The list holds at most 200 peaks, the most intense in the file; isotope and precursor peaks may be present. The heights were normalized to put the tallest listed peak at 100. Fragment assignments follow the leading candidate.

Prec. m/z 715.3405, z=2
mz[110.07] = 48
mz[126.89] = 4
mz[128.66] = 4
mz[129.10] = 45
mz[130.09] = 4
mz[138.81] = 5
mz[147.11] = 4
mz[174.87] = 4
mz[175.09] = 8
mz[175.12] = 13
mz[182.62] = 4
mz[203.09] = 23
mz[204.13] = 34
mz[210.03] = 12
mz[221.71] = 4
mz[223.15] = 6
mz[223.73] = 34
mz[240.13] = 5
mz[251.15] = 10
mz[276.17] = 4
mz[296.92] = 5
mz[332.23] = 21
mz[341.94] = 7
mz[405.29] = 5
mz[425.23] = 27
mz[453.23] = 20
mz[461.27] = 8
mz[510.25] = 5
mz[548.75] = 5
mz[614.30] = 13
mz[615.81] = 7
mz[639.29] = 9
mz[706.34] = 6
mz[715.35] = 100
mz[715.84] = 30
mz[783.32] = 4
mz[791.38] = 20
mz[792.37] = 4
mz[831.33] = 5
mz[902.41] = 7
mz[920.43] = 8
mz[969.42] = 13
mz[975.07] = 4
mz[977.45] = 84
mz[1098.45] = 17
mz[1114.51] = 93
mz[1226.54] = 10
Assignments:
m/z 147.11: y1
m/z 204.13: y2
m/z 332.23: y3
m/z 461.27: y4
m/z 791.38: y8
m/z 920.43: y9
m/z 977.45: y10
m/z 1114.51: y11
m/z 614.30: y12^2
m/z 203.09: b2
m/z 453.23: b4
m/z 510.25: b5
m/z 639.29: b6
m/z 969.42: b10
m/z 1098.45: b11
m/z 1226.54: b12
m/z 129.10: y1-18
m/z 130.09: y1-17
m/z 548.75: y11-18^2
m/z 175.09: a2
m/z 425.23: a4
m/z 706.34: precursor-18^2
m/z 223.15: int(LH-28)
m/z 251.15: int(LH)
m/z 110.07: H immonium
Top candidate: MALHGEGSGEEKGK
Reliability: 0.99
Elemental formula: C58H96N18O22S
Share of listed intensity explained: 67%
Cleavages seen: 9 of 13
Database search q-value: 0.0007
Cleavage: one end was not made by the enzyme
Residues the ladder does not order: M1-A2, G7-E10

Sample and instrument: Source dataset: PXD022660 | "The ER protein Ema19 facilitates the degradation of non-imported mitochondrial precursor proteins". Species listed for the study: Chlamydomonas reinhardtii and Saccharomyces cerevisiae. The study asks how the ER membrane protein Ema19 affects the fate of mitochondrial precursor proteins that fail to be imported in yeast. Experimental condition: material: cell lysate; medium: full medium with 2% glucose; extract: GFP-Trap co-immunoprecipitation, on-bead tryptic digest. Digestion enzyme: trypsin. Instrument of acquisition: Q Exactive HF. These are deconvoluted peaks, so an ion of higher charge, the precursor included, can appear at its 1+ m/z.